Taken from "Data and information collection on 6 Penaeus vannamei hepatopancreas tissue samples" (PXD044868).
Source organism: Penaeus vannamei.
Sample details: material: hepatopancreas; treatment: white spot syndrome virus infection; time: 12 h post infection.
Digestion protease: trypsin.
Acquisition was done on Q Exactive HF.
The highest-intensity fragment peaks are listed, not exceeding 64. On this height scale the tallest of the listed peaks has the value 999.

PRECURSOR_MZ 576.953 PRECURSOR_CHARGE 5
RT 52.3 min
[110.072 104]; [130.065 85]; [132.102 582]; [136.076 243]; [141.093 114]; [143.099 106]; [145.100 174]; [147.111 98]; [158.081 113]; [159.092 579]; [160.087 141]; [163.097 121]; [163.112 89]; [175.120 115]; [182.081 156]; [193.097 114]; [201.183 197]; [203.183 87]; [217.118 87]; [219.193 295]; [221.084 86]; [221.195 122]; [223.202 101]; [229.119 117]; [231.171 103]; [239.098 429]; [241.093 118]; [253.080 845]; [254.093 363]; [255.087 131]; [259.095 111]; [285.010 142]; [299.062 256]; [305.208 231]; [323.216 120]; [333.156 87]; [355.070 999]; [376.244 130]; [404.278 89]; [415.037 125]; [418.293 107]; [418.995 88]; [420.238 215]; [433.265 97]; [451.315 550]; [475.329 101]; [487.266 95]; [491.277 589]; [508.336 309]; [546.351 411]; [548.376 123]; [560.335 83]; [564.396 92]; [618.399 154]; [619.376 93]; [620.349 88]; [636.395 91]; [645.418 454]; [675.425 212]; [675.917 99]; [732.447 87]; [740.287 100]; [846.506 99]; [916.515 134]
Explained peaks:
mz,ion
451.315,y1 +K(+304.21)
508.336,y2 +G
636.395,y3 +Q
475.329,b3++ +(+304.21)-K(+304.21)IV
618.399,b6++ +TAN
675.425,b7++ +N
846.506,b10++ +LDN
619.376,y3-NH3
732.447,y4-NH3
305.208,tag ion
Best match: (+304.21)-K(+304.21)IVTANNLDNVVEIIQGK(+304.21) [fairly high]
Modified residues: an iTRAQ 8-plex tag on the N-terminus, an iTRAQ 8-plex tag on K1 and an iTRAQ 8-plex tag on K18
Elemental formula: C107[13C]21H222N33[15N]3O37
Calculated mass: 2879.7212 Da
Explained intensity: 15%
Backbone bonds with an ion: 7 of 17
Taxon: Penaeus vannamei
Order not fixed by the main ion series: K1-V3, T4-N6, L8-N10, V11-I15